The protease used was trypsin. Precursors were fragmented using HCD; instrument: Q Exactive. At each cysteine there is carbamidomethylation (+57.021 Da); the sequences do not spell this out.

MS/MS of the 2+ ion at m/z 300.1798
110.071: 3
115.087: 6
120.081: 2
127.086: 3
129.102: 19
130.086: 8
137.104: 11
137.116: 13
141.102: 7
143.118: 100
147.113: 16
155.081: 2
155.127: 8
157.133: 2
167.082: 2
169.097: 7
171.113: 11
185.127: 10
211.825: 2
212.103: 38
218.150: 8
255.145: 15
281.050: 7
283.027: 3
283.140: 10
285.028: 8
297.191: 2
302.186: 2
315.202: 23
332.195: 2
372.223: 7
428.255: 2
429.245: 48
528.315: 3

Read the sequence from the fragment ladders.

The precursor ion at m/z 300.1798 carries charge 2+, so its neutral mass is 598.345 Da.

y series, read from the C-terminus, starting from water plus a proton (19.018):
y1 147.113: +128.095 = K
y2 218.150: +71.037 = A
y3 315.202: +97.052 = P
y4 372.223: +57.021 = G
y5 429.245: +57.022 = G
y6 528.315: +99.070 = V
The whole peptide (MH+) lies 71.04 above the last y ion, matching A

The matching sequence is AVGGPAK, which has a calculated mass of 598.344 Da.

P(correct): 99%
Annotated peaks:
internal GP-CO 127.086
y1-H2O 129.102
y1-NH3 130.086
internal PA-CO 141.102
a2 143.118
y1 147.113
internal GP 155.081
internal PA 169.097
b2 171.113
internal GGP 212.103
y2 218.150
internal GGPA 283.140
y3-H2O 297.191
y3 315.202
y4 372.223
y5 429.245
y6 528.315